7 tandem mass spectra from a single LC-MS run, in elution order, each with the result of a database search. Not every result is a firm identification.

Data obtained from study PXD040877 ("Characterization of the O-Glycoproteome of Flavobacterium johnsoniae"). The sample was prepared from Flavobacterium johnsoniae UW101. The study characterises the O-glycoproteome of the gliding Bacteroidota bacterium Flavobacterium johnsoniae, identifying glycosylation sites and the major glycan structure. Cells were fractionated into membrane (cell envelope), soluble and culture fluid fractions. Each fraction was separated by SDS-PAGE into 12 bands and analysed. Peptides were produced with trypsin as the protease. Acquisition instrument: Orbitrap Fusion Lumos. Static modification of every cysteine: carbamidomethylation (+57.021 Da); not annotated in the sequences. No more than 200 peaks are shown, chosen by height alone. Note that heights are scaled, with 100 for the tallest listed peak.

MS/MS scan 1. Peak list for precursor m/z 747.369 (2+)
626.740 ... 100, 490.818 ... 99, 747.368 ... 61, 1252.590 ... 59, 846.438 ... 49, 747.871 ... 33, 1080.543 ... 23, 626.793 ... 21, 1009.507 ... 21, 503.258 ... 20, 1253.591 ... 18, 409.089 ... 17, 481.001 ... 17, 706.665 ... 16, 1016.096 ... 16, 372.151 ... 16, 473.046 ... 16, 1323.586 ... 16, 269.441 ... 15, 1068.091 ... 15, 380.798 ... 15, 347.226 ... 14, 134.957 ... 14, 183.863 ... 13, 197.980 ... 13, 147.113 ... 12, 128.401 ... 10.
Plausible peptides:
1) GAIGDAYSQKNNQK (prob. 90%)
Peak assignments: prec++ (747.368), y11 (1252.590), y7 (846.438), prec++ isotope (747.871), y9 (1080.543), y11++ (626.793), y8 (1009.507), y4 (503.258), y11 isotope (1253.591), y1 (147.113)

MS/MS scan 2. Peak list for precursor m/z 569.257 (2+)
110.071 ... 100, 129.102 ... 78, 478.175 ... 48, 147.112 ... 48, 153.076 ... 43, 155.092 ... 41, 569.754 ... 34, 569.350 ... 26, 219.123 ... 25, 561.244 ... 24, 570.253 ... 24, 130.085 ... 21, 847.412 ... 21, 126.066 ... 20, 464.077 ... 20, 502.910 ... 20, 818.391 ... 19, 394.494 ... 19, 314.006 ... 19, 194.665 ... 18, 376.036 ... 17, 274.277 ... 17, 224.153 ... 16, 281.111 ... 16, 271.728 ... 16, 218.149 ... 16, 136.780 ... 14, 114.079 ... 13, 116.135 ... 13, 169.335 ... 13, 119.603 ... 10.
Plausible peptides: no peptide assigned

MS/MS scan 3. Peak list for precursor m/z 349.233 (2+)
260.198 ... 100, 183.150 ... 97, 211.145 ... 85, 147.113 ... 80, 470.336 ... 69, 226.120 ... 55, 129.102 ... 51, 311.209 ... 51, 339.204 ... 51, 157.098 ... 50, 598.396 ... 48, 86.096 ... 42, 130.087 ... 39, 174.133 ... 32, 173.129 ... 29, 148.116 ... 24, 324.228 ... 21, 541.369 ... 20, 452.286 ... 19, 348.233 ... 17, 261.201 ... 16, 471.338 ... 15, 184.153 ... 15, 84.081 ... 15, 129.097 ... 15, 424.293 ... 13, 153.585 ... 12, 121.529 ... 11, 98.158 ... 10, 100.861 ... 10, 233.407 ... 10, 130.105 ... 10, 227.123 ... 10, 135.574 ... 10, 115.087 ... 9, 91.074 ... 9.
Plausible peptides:
1) VGAPIIK (prob. 90%)
Peak assignments: y2 (260.198), internal-PI-CO (183.150), internal-PI (211.145), y1 (147.113), y4 (470.336), internal-GAP (226.120), a2 (129.102), internal-GAPI (339.204), b2 (157.098), y6 (598.396), Imm-L/I (86.096), y1-NH3 (130.087), y1 isotope (148.116), internal-PII (324.228), y5 (541.369), y2 isotope (261.201), y4 isotope (471.338), internal-PI-CO isotope (184.153), Imm-K-NH3 (84.081), a2 isotope (130.105), internal-GAP isotope (227.123)

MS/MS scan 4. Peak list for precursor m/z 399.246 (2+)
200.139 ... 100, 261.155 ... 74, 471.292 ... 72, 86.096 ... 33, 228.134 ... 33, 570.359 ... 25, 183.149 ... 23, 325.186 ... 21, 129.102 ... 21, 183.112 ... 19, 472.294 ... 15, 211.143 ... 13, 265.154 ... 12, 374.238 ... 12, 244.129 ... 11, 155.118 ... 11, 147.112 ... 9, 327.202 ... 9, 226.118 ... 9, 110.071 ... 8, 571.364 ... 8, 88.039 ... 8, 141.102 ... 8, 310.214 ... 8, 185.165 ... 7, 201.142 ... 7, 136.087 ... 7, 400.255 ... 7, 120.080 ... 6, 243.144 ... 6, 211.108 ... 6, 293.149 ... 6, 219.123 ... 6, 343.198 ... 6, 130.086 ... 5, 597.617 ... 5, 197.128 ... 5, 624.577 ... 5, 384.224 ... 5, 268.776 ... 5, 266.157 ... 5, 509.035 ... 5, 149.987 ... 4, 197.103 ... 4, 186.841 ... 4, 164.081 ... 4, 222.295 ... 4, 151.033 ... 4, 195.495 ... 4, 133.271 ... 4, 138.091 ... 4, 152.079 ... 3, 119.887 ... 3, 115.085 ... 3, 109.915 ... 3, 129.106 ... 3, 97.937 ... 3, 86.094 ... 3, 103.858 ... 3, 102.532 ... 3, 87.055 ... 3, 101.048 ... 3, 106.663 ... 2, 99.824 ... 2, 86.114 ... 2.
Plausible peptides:
1) NLVPINK (prob. 85%)
2) something else (prob. 15%)
Peak assignments: a2 (200.139), y2 (261.155), y4 (471.292), Imm-L/I (86.096), b2 (228.134), y5 (570.359), internal-PI-CO (183.149), internal-PIN (325.186), y1-H2O (129.102), y4 isotope (472.294), internal-PI (211.143), y3 (374.238), y2-NH3 (244.129), y1 (147.112), b3 (327.202), y5 isotope (571.364), internal-LVP (310.214), a2 isotope (201.142), y2-H2O (243.144), b2-NH3 (211.108), y1-NH3 (130.086), internal-VP (197.128), a1 (87.055)

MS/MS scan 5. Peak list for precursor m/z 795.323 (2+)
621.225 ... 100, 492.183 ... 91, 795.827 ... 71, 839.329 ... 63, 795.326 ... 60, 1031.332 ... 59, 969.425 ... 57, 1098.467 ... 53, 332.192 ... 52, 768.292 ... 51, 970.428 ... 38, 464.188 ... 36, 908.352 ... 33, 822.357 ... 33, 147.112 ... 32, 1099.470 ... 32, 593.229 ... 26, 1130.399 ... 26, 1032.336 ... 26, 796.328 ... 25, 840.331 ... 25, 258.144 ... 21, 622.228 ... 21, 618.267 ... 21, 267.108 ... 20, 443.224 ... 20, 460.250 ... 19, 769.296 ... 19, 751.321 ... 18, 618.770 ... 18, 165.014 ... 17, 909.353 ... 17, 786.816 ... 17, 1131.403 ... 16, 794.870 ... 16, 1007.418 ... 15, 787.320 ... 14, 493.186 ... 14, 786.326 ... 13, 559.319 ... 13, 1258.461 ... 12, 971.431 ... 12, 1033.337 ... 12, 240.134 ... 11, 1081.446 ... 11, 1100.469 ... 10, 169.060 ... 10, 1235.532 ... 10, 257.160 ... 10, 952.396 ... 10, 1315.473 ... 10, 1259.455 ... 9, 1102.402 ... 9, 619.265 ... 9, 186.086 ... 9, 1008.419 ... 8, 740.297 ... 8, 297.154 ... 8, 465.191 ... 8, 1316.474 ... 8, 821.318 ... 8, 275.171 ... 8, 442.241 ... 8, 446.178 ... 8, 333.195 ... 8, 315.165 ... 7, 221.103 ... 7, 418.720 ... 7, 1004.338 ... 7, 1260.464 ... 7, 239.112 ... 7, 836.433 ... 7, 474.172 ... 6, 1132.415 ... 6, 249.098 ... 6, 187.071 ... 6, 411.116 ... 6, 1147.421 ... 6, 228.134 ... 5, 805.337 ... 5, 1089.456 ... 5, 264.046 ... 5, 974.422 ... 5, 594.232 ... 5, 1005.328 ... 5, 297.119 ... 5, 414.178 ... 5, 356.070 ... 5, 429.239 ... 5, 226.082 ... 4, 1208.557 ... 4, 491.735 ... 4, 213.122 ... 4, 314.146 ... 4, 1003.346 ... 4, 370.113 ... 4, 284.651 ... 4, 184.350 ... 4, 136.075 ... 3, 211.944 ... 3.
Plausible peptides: unassigned

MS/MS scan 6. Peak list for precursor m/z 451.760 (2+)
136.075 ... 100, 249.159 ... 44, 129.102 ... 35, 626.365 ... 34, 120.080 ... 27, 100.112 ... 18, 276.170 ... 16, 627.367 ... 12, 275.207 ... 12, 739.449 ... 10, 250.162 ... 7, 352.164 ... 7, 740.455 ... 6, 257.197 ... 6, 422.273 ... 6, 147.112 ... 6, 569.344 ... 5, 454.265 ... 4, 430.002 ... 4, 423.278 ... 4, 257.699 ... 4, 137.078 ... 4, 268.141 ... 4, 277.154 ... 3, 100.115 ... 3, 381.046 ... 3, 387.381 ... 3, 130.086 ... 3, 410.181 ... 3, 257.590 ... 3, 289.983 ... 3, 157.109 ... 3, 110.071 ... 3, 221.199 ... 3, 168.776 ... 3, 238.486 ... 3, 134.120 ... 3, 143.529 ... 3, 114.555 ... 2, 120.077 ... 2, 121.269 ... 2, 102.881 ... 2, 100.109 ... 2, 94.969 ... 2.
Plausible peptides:
1) YLGFFKK (prob. 98%)
Peak assignments: Imm-Y (136.075), a2 (249.159), y1-H2O (129.102), y5 (626.365), Imm-F (120.080), internal-FK (276.170), y5 isotope (627.367), y2 (275.207), y6 (739.449), a2 isotope (250.162), internal-GFF (352.164), y6 isotope (740.455), y2-H2O (257.197), y3 (422.273), y1 (147.112), y4 (569.344), Imm-Y isotope (137.078), b2 (277.154), y1-NH3 (130.086)

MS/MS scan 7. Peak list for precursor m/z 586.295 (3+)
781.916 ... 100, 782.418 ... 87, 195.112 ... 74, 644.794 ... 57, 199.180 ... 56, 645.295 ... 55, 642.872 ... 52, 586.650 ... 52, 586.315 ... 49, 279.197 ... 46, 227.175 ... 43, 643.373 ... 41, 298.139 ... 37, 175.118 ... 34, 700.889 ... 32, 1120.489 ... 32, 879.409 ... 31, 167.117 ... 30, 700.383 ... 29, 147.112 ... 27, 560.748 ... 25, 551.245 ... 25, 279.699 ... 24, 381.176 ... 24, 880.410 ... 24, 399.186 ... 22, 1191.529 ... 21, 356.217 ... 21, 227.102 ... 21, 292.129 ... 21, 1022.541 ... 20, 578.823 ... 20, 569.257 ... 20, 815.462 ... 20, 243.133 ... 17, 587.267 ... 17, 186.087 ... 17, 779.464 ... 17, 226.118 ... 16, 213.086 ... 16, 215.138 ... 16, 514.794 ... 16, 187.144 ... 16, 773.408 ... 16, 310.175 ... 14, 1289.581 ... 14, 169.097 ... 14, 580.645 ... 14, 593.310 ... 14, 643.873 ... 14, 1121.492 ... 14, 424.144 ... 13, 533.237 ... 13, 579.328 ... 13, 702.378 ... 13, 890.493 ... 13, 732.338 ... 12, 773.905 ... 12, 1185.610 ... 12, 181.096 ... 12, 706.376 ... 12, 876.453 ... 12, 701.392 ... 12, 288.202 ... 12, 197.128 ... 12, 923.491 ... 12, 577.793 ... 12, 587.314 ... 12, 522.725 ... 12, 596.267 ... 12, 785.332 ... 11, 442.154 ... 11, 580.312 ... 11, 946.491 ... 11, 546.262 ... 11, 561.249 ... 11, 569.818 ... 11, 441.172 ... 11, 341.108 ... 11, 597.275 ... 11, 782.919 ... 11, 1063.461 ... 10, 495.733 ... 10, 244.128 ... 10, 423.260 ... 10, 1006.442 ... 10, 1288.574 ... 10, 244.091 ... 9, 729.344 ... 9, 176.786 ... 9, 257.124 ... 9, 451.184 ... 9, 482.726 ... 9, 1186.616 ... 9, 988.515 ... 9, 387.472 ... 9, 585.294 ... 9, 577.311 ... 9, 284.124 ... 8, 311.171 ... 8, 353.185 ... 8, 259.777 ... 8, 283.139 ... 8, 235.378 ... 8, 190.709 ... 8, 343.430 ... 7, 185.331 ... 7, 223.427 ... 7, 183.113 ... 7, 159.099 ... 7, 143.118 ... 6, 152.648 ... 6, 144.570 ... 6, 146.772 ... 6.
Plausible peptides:
1) QNDTIYDQDIKLYK (prob. 90%)
Peak assignments: y1 (147.112), y8 (1022.541), y6 (779.464), y2 (310.175), y9++ (593.310), y7-NH3 (890.493), y9 (1185.610), b4-NH3 (442.154), b4-H2O (441.172), b3-NH3 (341.108), y3 (423.260), y9 isotope (1186.616)